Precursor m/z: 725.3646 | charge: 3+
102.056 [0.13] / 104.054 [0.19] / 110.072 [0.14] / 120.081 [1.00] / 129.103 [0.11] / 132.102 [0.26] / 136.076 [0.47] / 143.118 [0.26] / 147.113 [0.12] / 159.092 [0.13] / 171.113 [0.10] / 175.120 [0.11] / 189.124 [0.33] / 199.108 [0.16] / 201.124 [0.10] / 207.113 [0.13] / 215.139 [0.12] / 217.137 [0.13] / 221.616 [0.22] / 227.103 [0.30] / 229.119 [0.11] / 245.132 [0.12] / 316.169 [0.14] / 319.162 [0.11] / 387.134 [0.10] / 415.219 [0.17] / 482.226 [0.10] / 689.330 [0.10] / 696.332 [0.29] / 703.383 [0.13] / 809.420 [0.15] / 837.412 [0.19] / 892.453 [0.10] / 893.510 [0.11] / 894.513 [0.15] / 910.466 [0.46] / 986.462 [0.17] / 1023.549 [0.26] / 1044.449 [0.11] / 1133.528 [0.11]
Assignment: MNGTLTAVESFLTIHSGPEGL 90%
Chemical formula: C95H152N24O32S
Monoisotopic mass: 2173.0725 Da
Explained intensity: 63%
Source protein: Saccharopine dehydrogenase-like oxidoreductase (SCCPDH, Q8NBX0)
Residues: 170-190
Ions assigned:
| m/z | ion |
|---|---|
| 102.056 | immonium E |
| 104.054 | immonium M |
| 110.072 | immonium H |
| 120.081 | immonium F |
| 132.102 | y1 |
| 171.113 | y2-18 |
| 189.124 | y2 |
| 199.108 | PE-28 internal |
| 201.124 | VE-28 internal |
| 215.139 | TL internal |
| 227.103 | PE internal |
| 229.119 | VE internal |
| 387.134 | b4-17 |
| 415.219 | y4 |
| 689.330 | b7 |
| 696.332 | y7 |
| 809.420 | y8 |
| 892.453 | y9-18 |
| 910.466 | y9 |
| 986.462 | b10-18 |
| 1023.549 | y10 |
| 1133.528 | b11-18 |

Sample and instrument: Origin (species): Homo sapiens. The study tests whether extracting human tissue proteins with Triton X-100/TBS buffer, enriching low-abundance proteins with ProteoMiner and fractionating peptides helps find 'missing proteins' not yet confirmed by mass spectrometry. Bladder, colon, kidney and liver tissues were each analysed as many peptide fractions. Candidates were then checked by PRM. Sample details: material: kidney tissue; method: LC-MS/MS, Q Exactive HF. Acquired with HCD fragmentation.